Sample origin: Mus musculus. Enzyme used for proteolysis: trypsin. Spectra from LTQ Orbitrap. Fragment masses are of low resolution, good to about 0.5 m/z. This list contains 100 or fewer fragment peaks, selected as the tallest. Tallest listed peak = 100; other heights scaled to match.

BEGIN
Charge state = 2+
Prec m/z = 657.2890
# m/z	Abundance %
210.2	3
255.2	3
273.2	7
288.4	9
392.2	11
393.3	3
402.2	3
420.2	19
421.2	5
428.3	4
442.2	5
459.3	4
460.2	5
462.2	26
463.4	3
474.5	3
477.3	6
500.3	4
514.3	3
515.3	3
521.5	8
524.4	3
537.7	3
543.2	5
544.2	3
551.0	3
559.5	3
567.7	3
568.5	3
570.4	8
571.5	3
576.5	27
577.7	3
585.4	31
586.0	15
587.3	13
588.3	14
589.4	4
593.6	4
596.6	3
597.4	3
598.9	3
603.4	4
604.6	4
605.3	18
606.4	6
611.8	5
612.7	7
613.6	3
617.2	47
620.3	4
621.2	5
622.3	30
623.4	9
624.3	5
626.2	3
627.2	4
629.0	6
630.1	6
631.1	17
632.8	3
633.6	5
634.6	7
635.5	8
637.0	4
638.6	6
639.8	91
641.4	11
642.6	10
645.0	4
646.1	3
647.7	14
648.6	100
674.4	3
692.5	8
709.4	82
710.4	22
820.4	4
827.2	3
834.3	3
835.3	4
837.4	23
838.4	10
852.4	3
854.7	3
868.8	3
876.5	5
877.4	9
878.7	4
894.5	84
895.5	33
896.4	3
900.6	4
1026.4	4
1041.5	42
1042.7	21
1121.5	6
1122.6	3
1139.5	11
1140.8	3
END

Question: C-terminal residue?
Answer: R, that is, arginine.

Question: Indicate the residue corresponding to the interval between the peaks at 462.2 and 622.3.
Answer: The separation is 160.1, consistent with cysteine (C) with carbamidomethylation at residue mass 160.0.

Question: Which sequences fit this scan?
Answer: GSQFGQSC[Carbamidomethyl]C[Propionamide]LR
Assignment confidence: probable

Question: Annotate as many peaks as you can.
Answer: 648.6 parent-H2O++, 894.5 y7, 709.4 y5, 1041.5 y8, 895.5 y7 isotope, 585.4 y9++, 622.3 y4, 576.5 y9-H2O++, 462.2 y3, 837.4 y6, 710.4 y5 isotope, 1042.7 y8 isotope, 420.2 b4, 605.3 b6, 588.3 b6-NH3, 587.3 b6-H2O, 1139.5 b10, 392.2 a4, 838.4 y6 isotope, 623.4 y4 isotope, 288.4 y2, 877.4 y7-NH3, 521.5 y8++, 273.2 b3, 1121.5 b10-H2O, 606.4 b6 isotope, 477.3 b5, 421.2 b4 isotope, 460.2 b5-NH3, 876.5 y7-H2O, 835.3 b8-NH3, 459.3 b5-H2O, 820.4 y6-NH3, 1026.4 b9, 589.4 b6-NH3 isotope, 402.2 b4-H2O, 852.4 b8, 463.4 y3 isotope, 255.2 b3-H2O, 674.4 b7-H2O, 834.3 b8-H2O, 1122.6 b10-H2O isotope

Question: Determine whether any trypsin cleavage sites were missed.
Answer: It has none.

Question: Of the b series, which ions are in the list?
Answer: b3, b4, b5, b6, b8, b9 and b10.

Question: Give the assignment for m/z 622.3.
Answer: Peak m/z 622.3 -> y4: the last 4 residues (CCLR), charge 1+.